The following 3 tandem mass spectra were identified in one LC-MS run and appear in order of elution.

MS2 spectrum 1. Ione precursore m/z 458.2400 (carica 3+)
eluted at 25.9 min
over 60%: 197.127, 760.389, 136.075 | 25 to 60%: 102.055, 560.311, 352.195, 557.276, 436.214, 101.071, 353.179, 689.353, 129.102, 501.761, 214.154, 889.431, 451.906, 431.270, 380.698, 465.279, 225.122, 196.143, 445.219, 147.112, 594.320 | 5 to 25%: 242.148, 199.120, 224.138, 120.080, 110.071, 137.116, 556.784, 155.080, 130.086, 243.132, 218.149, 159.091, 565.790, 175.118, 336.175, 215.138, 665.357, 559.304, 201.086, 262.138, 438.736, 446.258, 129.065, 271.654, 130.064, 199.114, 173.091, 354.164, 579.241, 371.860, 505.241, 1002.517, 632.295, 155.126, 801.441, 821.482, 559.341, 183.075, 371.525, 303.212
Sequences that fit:
  QLQLEAEEQRK as its M+1 isotope, probability 90%
Order not shown by the fragments: Q1-L2
Assignments:
ion	m/z
a1	101.07
Imm-E	102.06
y1-H2O	129.10
y1-NH3	130.09
y1	147.11
int. EA-CO	173.09
int. EA-H2O	183.08
int. EA	201.09
a2	214.15
int. LE-CO	215.14
b2-H2O	224.14
b2-NH3	225.12
b2	242.15
int. LE	243.13
y4-H2O^2+	271.65
y2	303.21
y5-H2O^2+	336.18
b3-H2O	352.20
b3-NH3	353.18
y6^2+	380.70
y3	431.27
y7-H2O^2+	436.21
y7^2+	445.22
parent-H2O^3+	451.91
b4-H2O	465.28
y8^2+	501.76
y9-H2O^2+	556.78
y9-NH3^2+	557.28
y4	560.31
y9^2+	565.79
b5-H2O	594.32
b6-H2O	665.36
y5	689.35
y6	760.39
y7	889.43
y8	1002.52

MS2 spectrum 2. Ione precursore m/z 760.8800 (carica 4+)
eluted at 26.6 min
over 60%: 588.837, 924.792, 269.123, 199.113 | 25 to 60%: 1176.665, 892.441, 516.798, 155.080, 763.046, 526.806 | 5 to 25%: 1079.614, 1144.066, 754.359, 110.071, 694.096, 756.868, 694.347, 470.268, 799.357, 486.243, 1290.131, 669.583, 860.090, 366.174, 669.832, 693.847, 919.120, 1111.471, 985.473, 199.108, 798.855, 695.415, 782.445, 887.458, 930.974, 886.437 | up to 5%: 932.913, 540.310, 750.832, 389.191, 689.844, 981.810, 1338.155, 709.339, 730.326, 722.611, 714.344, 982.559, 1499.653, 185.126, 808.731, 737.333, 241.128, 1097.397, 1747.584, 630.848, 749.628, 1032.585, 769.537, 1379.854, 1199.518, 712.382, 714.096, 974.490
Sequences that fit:
  PGNPPPGHPGGQSSSGTSQHPPSLSPKPPTR, probability 99%
Order not shown by the fragments: P6-G7, P9-Q12, S15-H20, S23-L24, P26-K27, P28-R31
Assignments:
ion	m/z
Imm-H	110.07
b2	155.08
int. PT	199.11
a3	241.13
b3	269.12
b4	366.17
int. PPGH	389.19
y4	470.27
int. PPPGH	486.24
y10^2+	540.31
y11^2+	588.84
y28^4+	693.85
y28^4+ M+1	694.10
y28^4+ M+2	694.35
y6	695.42
y13-H2O^2+	712.38
b8-NH3	737.33
b8	754.36
y23^3+	763.05
y7	782.45
y24^3+	808.73
y26^3+	860.09
y17^2+	887.46
y27^3+	892.44
y28^3+	924.79
y18^2+	930.97
b20^2+	932.91
y19^2+	974.49
y30^3+	981.81
y9	982.56
y10	1079.61
y23^2+	1144.07
y11	1176.67
y27^2+	1338.16

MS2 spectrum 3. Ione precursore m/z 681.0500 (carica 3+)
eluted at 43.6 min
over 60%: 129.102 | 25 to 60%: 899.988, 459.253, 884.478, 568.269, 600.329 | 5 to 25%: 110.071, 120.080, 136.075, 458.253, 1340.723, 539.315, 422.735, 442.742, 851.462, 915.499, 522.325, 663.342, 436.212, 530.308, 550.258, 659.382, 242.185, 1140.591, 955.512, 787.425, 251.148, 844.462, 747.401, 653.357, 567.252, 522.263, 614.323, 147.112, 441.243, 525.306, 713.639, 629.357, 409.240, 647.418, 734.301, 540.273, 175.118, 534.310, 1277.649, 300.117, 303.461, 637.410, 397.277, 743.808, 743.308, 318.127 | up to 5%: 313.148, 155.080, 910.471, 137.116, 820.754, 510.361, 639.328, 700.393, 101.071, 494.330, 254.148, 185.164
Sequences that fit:
  LKPPTLIHGQAPSAGLPSQK as its M+1 isotope, probability 90%
Order not shown by the fragments: L1-K2, P4-I7, G9-Q10, G15-L16, P17-Q19
Assignments:
ion	m/z
Imm-Q	101.07
Imm-H	110.07
y1-H2O	129.10
y1	147.11
b2	242.19
int. PSQ	313.15
int. PPTL	409.24
y4-H2O	441.24
y9^2+	442.74
y4	459.25
int. PPTLI	522.33
y18^3+	600.33
y6	629.36
y13^2+	639.33
int. PPTLIH	659.38
y7	700.39
y8	787.43
y17^2+	851.46
y9	884.48
y18^2+	899.99
y10	955.51
y12	1140.59
y13	1277.65

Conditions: The sample comes from Homo sapiens. Sample conditions: strain: HEK293; material: cells; method: SILAC labelling; fraction: 07. The digesting enzyme was trypsin. Method used for fragmentation: HCD.